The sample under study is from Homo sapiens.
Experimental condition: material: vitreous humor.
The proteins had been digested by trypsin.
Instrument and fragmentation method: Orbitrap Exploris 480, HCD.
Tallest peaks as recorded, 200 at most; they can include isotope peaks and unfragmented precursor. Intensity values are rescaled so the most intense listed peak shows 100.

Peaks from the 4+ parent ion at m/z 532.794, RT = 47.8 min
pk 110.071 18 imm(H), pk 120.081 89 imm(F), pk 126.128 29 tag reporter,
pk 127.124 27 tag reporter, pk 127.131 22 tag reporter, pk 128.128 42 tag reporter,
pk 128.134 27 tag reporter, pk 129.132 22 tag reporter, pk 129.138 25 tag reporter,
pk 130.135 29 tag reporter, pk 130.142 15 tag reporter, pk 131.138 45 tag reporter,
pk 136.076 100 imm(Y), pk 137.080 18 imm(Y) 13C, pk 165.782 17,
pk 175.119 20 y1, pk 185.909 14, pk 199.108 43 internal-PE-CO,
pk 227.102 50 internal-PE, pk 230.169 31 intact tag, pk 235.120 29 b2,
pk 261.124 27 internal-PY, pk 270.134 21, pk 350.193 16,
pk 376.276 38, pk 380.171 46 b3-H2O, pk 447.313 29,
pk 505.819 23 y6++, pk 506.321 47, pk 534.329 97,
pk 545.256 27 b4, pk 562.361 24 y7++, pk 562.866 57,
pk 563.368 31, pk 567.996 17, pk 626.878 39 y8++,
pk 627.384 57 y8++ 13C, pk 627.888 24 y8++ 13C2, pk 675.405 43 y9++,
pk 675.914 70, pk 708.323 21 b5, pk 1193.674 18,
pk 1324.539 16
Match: HPYFYAPELLFFAK[TMT6plex]R 0.99
Modifications: a TMT 6/10/11-plex tag on K14
Elemental formula: C104[13C]4H151N22[15N]O22
Calculated monoisotopic mass: 2127.1509 Da
Bonds covered: 8 of 14
Precursor neutral mass: 2127.147 Da
Order not fixed by the main ion series: H1-P2, Y3-F4, L10-K14